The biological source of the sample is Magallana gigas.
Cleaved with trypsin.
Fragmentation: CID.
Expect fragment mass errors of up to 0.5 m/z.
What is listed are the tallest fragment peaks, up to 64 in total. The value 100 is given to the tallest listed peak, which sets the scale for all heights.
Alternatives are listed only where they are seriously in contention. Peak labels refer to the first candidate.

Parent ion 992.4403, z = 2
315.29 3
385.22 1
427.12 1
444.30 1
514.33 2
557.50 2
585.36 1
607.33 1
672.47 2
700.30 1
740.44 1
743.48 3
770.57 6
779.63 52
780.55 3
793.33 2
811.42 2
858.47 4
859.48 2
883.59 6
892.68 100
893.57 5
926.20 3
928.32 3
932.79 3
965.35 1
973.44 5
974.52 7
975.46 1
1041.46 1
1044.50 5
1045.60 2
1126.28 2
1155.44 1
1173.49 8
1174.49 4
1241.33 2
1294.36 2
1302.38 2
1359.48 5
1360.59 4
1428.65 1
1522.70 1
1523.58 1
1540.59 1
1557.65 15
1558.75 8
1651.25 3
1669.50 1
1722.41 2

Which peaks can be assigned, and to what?
315.29: y3 +APK; 444.30: y4 +E; 743.48: y7 +ADL; 858.47: y8 +D; 973.44: y9 +D; 1044.50: y10 +A; 1173.49: y11 +E; 1359.48: y13 +GE; 1557.65: y15 +PT; 779.63: y15 2+; 892.68: y17 2+ +PE; 928.32: y18 2+ +A; 811.42: b8; 770.57: y15-H2O 2+; 883.59: y17-H2O 2+; 1294.36: b13-H2O; 859.48: y8 isotope; 1045.60: y10 isotope; 1174.49: y11 isotope; 1360.59: y13 isotope; 1558.75: y15 isotope

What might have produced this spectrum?
EAPEPTGEEADDADLEAPK
How sure: very high, 99%

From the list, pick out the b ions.
b8.

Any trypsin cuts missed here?
There are none.